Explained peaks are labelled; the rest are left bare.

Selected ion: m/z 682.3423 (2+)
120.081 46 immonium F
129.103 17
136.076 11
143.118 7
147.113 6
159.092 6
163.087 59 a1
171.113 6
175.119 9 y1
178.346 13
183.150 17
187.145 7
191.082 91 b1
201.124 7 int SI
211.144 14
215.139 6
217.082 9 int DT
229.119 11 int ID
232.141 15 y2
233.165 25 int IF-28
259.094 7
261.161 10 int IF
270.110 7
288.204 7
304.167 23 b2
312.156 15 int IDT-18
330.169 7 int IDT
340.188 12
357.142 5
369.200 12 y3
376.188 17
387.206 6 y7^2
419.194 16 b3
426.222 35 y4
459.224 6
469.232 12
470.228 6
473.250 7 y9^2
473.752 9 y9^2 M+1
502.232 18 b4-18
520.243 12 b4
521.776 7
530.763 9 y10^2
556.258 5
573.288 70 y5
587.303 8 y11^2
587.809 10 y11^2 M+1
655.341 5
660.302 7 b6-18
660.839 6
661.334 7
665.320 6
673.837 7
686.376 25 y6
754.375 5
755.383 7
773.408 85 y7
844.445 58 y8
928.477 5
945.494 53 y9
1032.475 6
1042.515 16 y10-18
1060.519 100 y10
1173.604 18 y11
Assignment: [Carbamyl]-FIDTASIFGHGR
Match confidence: 90%
Molecular formula: C61H90N18O18
Error: +1.5 ppm
Intensity explained: 78%
Precursor neutral mass: 1362.670 Da

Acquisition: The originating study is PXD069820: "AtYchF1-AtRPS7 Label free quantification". The material is from Arabidopsis thaliana. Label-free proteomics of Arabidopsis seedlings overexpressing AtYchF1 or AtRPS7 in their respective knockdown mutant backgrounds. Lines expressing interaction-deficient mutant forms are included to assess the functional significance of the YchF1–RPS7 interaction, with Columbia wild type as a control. Enzymatic digestion was performed using trypsin. Recorded with HCD fragmentation (instrument: Orbitrap Fusion Lumos).